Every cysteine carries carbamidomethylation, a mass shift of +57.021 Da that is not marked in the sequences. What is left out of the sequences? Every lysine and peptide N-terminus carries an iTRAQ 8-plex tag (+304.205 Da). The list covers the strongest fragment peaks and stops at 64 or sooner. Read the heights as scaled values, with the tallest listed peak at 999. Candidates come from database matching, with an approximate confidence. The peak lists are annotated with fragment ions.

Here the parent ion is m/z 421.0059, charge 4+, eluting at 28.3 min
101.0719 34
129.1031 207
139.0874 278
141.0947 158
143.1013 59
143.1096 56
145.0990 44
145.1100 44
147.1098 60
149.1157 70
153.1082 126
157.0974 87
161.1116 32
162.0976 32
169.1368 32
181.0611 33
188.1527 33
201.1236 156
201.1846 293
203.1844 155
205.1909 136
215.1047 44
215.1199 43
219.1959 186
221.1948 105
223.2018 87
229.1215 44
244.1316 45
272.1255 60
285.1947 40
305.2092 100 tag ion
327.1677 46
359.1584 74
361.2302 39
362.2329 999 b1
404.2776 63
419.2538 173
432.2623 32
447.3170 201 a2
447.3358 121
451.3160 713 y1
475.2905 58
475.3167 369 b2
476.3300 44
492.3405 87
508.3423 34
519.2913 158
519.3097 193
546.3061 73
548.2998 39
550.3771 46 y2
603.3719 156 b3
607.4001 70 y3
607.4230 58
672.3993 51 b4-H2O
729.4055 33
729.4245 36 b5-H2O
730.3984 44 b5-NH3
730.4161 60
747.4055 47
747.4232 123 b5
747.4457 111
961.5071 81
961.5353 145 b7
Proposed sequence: GLQSGVDIGVK (secure)
Calculated monoisotopic mass: 1680.0031 Da | Cleavages seen: 8 of 10 | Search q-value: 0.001 | Organism: Felis catus | Measured neutral mass: 1679.994 Da

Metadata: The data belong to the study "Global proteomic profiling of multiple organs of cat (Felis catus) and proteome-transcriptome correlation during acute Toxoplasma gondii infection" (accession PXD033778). The sample analysed here came from Felis catus. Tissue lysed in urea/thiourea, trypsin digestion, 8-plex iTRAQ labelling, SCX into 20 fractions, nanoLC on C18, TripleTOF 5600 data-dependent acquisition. Experimental condition: time: 7 days post-infection. Proteolytic enzyme: trypsin. Spectrometer: TripleTOF 5600.